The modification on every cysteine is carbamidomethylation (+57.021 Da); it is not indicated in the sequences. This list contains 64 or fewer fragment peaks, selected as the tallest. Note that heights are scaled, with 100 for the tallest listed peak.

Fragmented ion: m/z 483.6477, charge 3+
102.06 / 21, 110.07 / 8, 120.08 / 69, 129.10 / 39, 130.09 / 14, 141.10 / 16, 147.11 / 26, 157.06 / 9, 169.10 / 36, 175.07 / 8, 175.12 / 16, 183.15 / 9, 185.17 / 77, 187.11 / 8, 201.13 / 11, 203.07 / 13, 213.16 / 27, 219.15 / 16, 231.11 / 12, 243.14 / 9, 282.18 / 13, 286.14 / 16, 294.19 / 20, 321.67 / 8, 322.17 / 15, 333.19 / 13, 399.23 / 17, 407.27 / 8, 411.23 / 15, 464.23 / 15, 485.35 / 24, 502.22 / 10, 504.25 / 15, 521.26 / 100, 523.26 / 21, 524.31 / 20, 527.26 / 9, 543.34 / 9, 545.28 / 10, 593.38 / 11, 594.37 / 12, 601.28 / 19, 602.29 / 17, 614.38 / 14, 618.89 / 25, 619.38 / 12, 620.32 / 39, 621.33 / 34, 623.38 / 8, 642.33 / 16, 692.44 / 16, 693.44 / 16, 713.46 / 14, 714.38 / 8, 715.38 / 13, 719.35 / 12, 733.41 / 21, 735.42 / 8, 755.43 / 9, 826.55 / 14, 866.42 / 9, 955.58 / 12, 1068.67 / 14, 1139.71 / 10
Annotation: y1 +K (147.11), y4 +PIK (485.35), y5 +E (614.38), y6 +V (713.46), y7 +L (826.55), y8 +E (955.58), y9 +L (1068.67), y10 +A (1139.71), y11^2 +P (618.89), b2 +VI (213.16), b6 (623.38), y1-18 (129.10), y1-17 (130.09), a2 (185.17), IPA internal (282.18), immonium E (102.06)
Match: VIPALELVEPIKK 99%
Modified residues: none
Chemical formula: C69H121N15O18
Monoisotopic mass: 1447.9014 Da
Precursor error: +13.7 ppm
Intensity explained: 30%
Bond coverage: 9 of 12
Protein: Prosaposin (PSAP, P07602)
Residues the ladder does not order: V1-I2, P10-K12

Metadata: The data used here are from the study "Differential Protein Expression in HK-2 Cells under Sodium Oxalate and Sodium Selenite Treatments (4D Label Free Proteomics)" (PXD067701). Material from Homo sapiens was analysed. Protein digestion was performed with trypsin. MS2 spectra: HCD, acquired on Q Exactive.